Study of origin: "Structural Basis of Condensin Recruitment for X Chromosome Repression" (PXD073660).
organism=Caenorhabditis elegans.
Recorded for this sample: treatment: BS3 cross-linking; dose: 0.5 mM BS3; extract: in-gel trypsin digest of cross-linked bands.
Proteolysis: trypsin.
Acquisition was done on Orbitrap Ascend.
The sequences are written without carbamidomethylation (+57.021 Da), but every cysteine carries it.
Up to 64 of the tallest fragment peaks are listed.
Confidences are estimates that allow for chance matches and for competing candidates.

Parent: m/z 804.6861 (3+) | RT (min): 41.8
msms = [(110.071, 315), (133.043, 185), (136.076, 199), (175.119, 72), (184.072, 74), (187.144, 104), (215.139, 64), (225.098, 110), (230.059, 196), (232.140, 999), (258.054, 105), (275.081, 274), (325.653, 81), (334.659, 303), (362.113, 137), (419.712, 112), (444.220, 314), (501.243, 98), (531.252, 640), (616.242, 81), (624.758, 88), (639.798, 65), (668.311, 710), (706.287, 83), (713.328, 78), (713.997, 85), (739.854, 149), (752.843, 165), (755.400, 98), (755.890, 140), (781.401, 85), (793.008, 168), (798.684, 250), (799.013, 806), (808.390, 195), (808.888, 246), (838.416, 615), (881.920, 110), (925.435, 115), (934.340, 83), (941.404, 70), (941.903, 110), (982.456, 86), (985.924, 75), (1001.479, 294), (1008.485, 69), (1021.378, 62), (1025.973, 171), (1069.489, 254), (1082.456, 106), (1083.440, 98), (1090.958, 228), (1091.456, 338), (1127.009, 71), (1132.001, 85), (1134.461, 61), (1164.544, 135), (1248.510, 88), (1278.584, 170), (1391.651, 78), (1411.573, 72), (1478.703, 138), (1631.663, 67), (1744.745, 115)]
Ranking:
  CNSSNSFHSLNYYGIHSPDGR, probability 0.99
Elemental formula: C102H146N32O35S | Calculated monoisotopic mass: 2411.0349 Da | Precursor mass error: +0.6 ppm | Matched intensity: 86% | Cleavages seen: 18 of 20 | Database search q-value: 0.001 | Species: Caenorhabditis elegans | Order not fixed by the main ion series: C1-N2, P18-D19
Explained peaks:
110.071	imm H
133.043	a1
136.076	imm Y
175.119	y1
225.098	internal HS
232.140	y2
258.054	b2-17
275.081	b2
325.653	y6-18^2
334.659	y6^2
362.113	b3
419.712	y8^2
444.220	y4
501.243	y9^2
531.252	y5
616.242	b11-17^2
624.758	b11^2
639.798	y11^2
668.311	y6
706.287	b12^2
713.328	y19^3
739.854	y13^2
781.401	y7
798.684	p-18^3
799.013	p-17^3
808.390	y14^2
808.888	y14^2+i
838.416	y8
881.920	y15^2
925.435	y16^2
934.340	b8
941.404	b16^2
941.903	b16^2+i
982.456	y17^2
1001.479	y9
1021.378	b9
1025.973	y18^2
1069.489	y19^2
1090.958	b19^2
1091.456	b19^2+i
1134.461	b10
1164.544	y10
1248.510	b11
1278.584	y11
1411.573	b12
1478.703	y13
1631.663	b14
1744.745	b15